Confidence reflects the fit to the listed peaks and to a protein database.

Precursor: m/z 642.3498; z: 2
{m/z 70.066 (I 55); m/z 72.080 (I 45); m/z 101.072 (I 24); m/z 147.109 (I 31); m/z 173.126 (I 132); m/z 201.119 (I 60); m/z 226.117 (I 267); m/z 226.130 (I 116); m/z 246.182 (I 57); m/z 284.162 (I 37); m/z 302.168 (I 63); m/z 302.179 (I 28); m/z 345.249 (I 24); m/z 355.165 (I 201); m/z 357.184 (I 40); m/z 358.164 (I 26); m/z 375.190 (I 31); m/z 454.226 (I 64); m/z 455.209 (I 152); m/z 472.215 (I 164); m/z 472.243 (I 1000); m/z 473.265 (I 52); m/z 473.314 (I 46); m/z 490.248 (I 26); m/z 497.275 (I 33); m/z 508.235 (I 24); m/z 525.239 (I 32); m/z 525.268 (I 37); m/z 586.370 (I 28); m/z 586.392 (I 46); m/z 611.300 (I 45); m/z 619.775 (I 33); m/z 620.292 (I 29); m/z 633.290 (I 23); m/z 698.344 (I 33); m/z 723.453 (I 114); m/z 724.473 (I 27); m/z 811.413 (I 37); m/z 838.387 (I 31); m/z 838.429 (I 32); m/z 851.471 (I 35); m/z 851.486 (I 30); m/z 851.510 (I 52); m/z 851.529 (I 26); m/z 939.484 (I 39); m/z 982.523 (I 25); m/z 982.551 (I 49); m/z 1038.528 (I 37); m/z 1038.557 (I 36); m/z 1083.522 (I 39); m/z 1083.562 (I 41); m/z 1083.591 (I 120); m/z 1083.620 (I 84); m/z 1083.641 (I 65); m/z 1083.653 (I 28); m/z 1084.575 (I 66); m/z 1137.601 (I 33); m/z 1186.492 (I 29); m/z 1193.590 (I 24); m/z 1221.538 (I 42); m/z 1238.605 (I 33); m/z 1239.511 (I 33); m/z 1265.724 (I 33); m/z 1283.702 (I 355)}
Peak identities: {"imm V": 72.080, "imm Q": 101.072, "y1": 147.109, "a2": 173.126, "b2": 201.119, "y2": 246.182, "b3-H2O": 284.162, "b3": 302.168, "y3": 345.249, "y4": 473.314, "y5": 586.392, "b6": 698.344, "y6": 723.453, "b7": 811.413, "y7": 851.510, "b8": 939.484, "y8": 982.551, "b9": 1038.528, "y9": 1083.591, "b10": 1137.601, "precursor": 1283.702}
Putative peptide: TVTMQHLQVVK, high, 99%
Molecular formula: C56H98N16O16S
Monoisotopic mass: 1282.7067 Da
Explained intensity: 31%
Bonds covered: 9 of 10
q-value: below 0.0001
Protein match: Large ribosomal subunit protein uL3 (rplC, A5VLK5)
Location: 167-177
Organism: Limosilactobacillus reuteri
Precursor neutral mass: 1282.685 Da
Stretches of unproven order: T1-V2

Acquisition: The proteins had been digested by trypsin. The measurements were made on TripleTOF 5600.